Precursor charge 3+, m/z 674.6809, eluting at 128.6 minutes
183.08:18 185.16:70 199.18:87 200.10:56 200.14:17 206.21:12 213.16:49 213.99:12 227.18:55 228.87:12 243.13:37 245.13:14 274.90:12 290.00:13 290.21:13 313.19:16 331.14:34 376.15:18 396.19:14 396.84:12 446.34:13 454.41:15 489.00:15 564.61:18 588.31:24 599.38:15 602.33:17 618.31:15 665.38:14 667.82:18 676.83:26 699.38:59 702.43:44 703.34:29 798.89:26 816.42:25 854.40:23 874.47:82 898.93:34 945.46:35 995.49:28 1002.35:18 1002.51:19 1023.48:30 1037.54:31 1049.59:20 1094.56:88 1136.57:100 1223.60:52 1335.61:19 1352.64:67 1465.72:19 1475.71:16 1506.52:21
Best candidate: LLAQMIEEGYGDANTIKR, near certain
Formula: C87H144N24O29S
Share of listed intensity explained: 43%
Protein's organism: Chlorobaculum tepidum
Annotated peaks:
1094.56 → y10+
199.18 → a2+
874.47 → y8+
1352.64 → y12+
227.18 → b2+
1223.60 → y11+
702.43 → y6+
331.14 → internal-AQM
1037.54 → y9+
798.89 → y14++
676.83 → y12++
854.40 → y15-NH3++
1335.61 → y12-NH3+
1465.72 → y13+
667.82 → y12-H2O++
200.14 → y3-NH3++
313.19 → internal-LAQ

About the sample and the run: The sample originates from Chlorobaculum tepidum TLS. Protease used: trypsin. Fragmentation was done with HCD.